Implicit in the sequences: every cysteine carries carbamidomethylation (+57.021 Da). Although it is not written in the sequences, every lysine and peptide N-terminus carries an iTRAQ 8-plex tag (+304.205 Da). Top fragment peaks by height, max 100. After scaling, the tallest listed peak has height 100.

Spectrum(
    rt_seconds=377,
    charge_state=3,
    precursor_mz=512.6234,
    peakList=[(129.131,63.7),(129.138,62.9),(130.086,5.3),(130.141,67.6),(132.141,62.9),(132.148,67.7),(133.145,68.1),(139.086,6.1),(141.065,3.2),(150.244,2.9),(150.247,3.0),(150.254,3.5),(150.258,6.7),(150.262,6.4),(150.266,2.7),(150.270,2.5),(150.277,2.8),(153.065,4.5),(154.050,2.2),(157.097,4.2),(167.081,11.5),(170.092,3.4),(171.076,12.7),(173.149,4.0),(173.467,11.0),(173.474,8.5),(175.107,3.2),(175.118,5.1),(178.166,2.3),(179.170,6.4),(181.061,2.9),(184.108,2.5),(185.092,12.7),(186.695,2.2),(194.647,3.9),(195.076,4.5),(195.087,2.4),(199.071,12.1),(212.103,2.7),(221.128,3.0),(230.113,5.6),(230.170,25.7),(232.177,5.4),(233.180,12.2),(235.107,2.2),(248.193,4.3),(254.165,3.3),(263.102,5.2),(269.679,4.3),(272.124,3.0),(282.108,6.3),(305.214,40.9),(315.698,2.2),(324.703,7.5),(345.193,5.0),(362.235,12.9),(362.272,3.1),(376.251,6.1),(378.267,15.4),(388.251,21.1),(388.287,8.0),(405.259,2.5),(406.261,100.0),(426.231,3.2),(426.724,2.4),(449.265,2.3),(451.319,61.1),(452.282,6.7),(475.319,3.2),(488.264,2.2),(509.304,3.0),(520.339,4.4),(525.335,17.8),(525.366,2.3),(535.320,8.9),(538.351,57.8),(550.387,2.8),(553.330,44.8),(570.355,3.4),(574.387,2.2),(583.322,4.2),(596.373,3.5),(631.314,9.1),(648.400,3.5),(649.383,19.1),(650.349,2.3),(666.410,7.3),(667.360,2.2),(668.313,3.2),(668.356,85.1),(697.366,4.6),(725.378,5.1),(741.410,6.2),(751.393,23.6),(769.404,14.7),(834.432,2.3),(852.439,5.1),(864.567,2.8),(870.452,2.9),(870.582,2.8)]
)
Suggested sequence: TFDTTQSK - almost certain
Modified residues: only the fixed ones | Matched intensity: 41% | Bonds covered: 7 of 7 | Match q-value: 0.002 | Neutral mass: 1534.848 Da
Interpreted peaks: 451.32 y1, 538.35 y2, 269.68 y2(2+), 666.41 y3, 406.26 b1, 553.33 b2, 668.36 b3, 769.40 b4, 870.45 b5, 520.34 y2-18, 648.40 y3-18, 649.38 y3-17, 324.70 y3-18(2+), 535.32 b2-18, 650.35 b3-18, 751.39 b4-18, 852.44 b5-18, 378.27 a1, 525.34 a2, 741.41 a4, 305.21 tag ion

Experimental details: The analysed material came from Saccharomyces cerevisiae. For digestion, trypsin was used. Which fragmentation method? HCD.